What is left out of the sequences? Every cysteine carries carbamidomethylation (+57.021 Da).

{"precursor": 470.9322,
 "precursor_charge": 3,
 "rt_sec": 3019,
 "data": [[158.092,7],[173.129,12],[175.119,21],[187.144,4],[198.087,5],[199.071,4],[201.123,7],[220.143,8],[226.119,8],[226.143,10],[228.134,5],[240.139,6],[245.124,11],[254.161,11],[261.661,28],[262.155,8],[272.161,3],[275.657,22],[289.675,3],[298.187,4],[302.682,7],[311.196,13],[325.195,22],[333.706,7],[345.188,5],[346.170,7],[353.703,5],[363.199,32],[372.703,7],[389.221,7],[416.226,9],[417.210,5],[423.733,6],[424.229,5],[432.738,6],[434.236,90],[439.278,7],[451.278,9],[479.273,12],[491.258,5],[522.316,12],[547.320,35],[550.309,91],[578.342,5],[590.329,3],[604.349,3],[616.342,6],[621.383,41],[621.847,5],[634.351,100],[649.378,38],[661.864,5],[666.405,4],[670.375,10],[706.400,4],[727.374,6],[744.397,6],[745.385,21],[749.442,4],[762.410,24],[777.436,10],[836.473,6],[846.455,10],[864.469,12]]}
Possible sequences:
* APRPQVQSLATSR (confidence 0.99)
Molecular formula: C59H103N21O19
Share of listed intensity explained: 84%
Cleavages seen: 10 of 12
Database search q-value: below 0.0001
Taxon: Ruegeria pomeroyi
Neutral mass: 1409.775 Da
Peak annotations: 634.35 [y6]; 550.31 [b5]; 434.24 [y4]; 621.38 [a6]; 649.38 [b6]; 547.32 [y5]; 363.20 [y3]; 762.41 [y7]; 275.66 [b5++]; 325.20 [b3]; 745.39 [y7-NH3]; 175.12 [y1]; 479.27 [PRPQ internal]; 864.47 [b8]; 522.32 [a5]; 173.13 [SL-CO internal]; 245.12 [y2-NH3]; 254.16 [PR internal]; 777.44 [b7]; 670.38 [y12++]; 846.46 [b8-H2O]; 416.23 [y4-H2O]; 226.12 [PQ internal]; 372.70 [y7-H2O++]; 389.22 [b7++]; 201.12 [SL internal]; 158.09 [y1-NH3]; 346.17 [y3-NH3]; 744.40 [y7-H2O]; 423.73 [b8-H2O++]; 616.34 [y6-H2O]; 836.47 [a8]; 432.74 [b8++]; 417.21 [y4-NH3]; 661.86 [y12-NH3++]; 424.23 [b8-NH3++]; 621.85 [y11++]; 345.19 [y3-H2O]; 228.13 [QV internal]; 578.34 [PRPQV internal]; 706.40 [PRPQVQ internal]; 749.44 [a7]; 272.16 [SLA internal]

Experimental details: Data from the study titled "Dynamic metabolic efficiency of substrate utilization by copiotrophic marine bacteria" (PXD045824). The study covers Alteromonas macleodii and Ruegeria pomeroyi DSS-3. Recorded for this sample: strain: DSS-3; material: cells; medium: acetate. The protease here was trypsin. MS/MS acquired on Orbitrap Fusion.